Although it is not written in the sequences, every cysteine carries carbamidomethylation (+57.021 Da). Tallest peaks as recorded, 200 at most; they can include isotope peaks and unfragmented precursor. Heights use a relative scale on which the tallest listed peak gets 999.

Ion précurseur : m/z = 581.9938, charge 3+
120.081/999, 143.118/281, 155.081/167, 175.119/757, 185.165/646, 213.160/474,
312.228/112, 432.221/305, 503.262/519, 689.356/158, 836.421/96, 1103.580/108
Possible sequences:
- VIVVTEPGLFSVAAADR	99%
Modifications: none; Elemental formula: C79H130N20O24; Theoretical neutral mass: 1742.9567 Da; Error: +1.7 ppm; Bonds covered: 8 of 16; Measured neutral mass: 1742.960 Da
Annotated peaks: 175.119 (y1), 432.221 (y4), 503.262 (y5), 689.356 (y7), 836.421 (y8), 1103.580 (y11), 213.160 (b2), 312.228 (b3), 185.165 (a2), 155.081 (PG internal), 120.081 (imm F)

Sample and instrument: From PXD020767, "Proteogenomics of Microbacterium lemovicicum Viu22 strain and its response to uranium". Material from Microbacterium sp. LEw-1055 was analysed. The sample: strain: Viu22. Proteins were proteolysed with trypsin. For these measurements the instrument was Q Exactive HF.